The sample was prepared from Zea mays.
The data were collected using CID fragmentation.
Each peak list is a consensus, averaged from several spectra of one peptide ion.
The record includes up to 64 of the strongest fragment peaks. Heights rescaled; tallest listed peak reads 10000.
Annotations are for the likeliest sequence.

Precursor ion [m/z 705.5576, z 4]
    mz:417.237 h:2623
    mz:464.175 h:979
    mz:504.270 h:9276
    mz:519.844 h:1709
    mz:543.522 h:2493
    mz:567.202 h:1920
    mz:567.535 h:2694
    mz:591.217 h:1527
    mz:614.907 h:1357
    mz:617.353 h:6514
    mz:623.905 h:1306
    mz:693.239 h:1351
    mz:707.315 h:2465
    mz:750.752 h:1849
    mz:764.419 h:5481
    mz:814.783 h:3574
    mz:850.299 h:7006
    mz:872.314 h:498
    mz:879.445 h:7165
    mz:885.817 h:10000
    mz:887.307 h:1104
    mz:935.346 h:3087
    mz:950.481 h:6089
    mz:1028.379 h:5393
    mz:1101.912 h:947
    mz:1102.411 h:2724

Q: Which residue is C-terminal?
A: Lysine, i.e. K.

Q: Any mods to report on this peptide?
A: Yes. Modification entry: carbamidomethylation on C2 and deamidation on N12.

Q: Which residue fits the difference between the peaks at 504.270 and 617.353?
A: The observed gap, 113.083, agrees with the residue mass of leucine or isoleucine (L/I), 113.084.

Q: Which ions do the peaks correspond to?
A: y5 (417.24); y6 (504.27); y7 (617.35); y8 (764.42); y9 (879.45); y10 (950.48); b9(2+) (567.20); b11(2+) (693.24); b12(2+) (750.75); b13(3+) (519.84); b14(2+) (814.78); b14(3+) (543.52); b15(2+) (850.30); b16(2+) (885.82); b17(2+) (935.35); b17(3+) (623.91); b19(2+) (1028.38); b20(2+) (1101.91)

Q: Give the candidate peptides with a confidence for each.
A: GC[Carbamidomethyl]HHHHDHDHDN[Deamidated]GAAAVADFLSGAAAK
Certainty: 0.99

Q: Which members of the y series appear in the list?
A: y5, y6, y7, y8, y9 and y10.